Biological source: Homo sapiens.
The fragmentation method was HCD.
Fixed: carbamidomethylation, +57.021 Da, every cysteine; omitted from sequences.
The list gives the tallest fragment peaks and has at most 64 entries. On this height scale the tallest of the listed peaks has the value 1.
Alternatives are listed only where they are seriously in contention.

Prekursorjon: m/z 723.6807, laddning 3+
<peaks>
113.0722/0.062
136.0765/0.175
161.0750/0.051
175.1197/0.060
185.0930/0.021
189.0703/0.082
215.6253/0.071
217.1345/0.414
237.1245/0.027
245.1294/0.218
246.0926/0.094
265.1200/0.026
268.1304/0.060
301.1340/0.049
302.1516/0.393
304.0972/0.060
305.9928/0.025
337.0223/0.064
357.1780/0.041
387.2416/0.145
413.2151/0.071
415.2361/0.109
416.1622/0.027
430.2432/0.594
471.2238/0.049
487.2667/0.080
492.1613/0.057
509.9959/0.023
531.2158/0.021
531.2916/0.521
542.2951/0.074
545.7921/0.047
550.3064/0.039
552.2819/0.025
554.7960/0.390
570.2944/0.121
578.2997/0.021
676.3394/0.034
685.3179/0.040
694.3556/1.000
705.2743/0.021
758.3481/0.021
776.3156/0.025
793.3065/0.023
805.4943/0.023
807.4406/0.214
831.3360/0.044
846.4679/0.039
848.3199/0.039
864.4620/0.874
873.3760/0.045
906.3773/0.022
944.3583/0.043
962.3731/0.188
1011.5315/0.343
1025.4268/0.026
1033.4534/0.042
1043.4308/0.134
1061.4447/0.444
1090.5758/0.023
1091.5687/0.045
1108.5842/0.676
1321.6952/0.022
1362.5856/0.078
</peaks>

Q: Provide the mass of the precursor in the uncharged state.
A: It is 2168.020 Da, since (m/z − 1.00728) × 3 gives that value.

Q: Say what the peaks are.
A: 175.1197 -> y1 +R, 430.2432 -> y4 +PAS, 215.6253 -> y4++, 531.2916 -> y5 +T, 694.3556 -> y6 +Y, 807.4406 -> y7 +L, 864.4620 -> y8 +G, 1011.5315 -> y9 +F, 1108.5842 -> y10 +P, 554.7960 -> y10++, 1321.6952 -> y13 +GGV, 189.0703 -> b2 +GM, 246.0926 -> b3 +G, 492.1613 -> b5 +MD, 962.3731 -> b11, 1061.4447 -> b12 +V, 1362.5856 -> b15 +PFG, 413.2151 -> y4-NH3, 676.3394 -> y6-H2O, 1090.5758 -> y10-H2O, 545.7921 -> y10-H2O++, 944.3583 -> b11-H2O, 1043.4308 -> b12-H2O, 161.0750 -> a2, 1033.4534 -> a12, 185.0930 -> internal-PS, 217.1345 -> internal-PF-CO, 237.1245 -> internal-YT-CO, 245.1294 -> internal-PF, 265.1200 -> internal-YT, 302.1516 -> internal-PFG, 304.0972 -> internal-GMD, 357.1780 -> internal-PSTA, 415.2361 -> internal-PFGL, 471.2238 -> internal-PSTAGG, 578.2997 -> internal-PFGLY, 136.0765 -> imm. Y

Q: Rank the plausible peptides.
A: {"GMGMDPSTAGGVPFGLYTPASR": 0.99}